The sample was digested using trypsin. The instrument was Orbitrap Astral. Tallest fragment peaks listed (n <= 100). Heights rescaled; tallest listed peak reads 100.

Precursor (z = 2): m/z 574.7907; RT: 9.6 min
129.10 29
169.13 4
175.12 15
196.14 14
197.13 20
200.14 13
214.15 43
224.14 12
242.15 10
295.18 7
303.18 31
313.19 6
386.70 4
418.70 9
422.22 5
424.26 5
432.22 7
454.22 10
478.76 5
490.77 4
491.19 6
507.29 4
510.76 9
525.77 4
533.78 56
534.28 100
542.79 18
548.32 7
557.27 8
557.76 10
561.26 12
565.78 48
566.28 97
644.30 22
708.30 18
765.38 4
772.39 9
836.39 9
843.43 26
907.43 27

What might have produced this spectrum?
QIAKM(ox)EEQR
Confidence: firm, 99%
Could also be: none

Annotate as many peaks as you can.
566.28 -> prec-NH3++; 565.78 -> prec-H2O++; 214.15 -> a2; 303.18 -> y2; 907.43 -> y7; 843.43 -> y7-CH4SO; 644.30 -> y5-CH4SO; 708.30 -> y5; 542.79 -> prec-CH4SO++; 175.12 -> y1; 200.14 -> AK internal; 224.14 -> b2-H2O; 561.26 -> y4; 242.15 -> b2; 454.22 -> y7++; 772.39 -> y6-CH4SO; 836.39 -> y6; 418.70 -> y6++; 510.76 -> y8++; 295.18 -> b3-H2O; 432.22 -> y3; 313.19 -> b3; 422.22 -> y7-CH4SO++; 424.26 -> b4-NH3; 478.76 -> y8-CH4SO++; 386.70 -> y6-CH4SO++

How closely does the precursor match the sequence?
Expected m/z 574.7901; deviation +1.1 ppm.

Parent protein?
Periplasmic chaperone Spy (spy, Q8XDZ4), residues 104 to 112.

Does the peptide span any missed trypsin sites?
1, after K4.

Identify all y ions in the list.
y1, y2, y3, y4, y5, y6, y7 and y8.